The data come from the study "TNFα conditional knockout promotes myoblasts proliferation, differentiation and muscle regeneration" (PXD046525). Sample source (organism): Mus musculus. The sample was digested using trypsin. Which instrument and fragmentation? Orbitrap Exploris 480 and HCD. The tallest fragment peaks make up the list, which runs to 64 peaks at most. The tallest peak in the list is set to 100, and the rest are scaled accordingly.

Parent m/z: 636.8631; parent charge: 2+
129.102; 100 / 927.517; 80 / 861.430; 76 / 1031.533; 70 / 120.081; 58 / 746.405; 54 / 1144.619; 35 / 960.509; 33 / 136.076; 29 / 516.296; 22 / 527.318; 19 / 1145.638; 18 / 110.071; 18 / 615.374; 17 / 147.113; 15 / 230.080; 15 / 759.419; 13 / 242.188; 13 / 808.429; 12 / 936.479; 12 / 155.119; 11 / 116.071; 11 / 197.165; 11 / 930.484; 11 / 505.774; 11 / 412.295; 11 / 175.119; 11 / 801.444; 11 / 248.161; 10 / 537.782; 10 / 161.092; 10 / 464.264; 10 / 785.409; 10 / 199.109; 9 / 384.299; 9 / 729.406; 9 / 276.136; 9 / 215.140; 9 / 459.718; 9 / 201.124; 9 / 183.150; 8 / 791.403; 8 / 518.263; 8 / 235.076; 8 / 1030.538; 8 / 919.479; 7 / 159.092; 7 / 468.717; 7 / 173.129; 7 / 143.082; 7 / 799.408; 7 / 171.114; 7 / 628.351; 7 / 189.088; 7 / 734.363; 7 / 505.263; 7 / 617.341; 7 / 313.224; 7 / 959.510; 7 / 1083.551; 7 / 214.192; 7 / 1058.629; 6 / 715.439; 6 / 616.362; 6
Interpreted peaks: immonium F at 120.081 | AV internal at 171.114 | y(1) at 175.119 | a(2) at 214.192 | b(2) at 242.188 | b(3) at 313.224 | a(4) at 384.299 | b(4) at 412.295 | y(4) at 516.296 | b(5) at 527.318 | y(5) at 615.374 | p-NH3(2+) at 628.351 | y(6) at 746.405 | y(7) at 861.430 | y(8) at 960.509 | y(9) at 1031.533 | y(10) at 1144.619
Assignment: KLAVN(deam)MVPFPR
Confidence: confident
Error: +4.4 ppm
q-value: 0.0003
Order taken from the database: P8-P10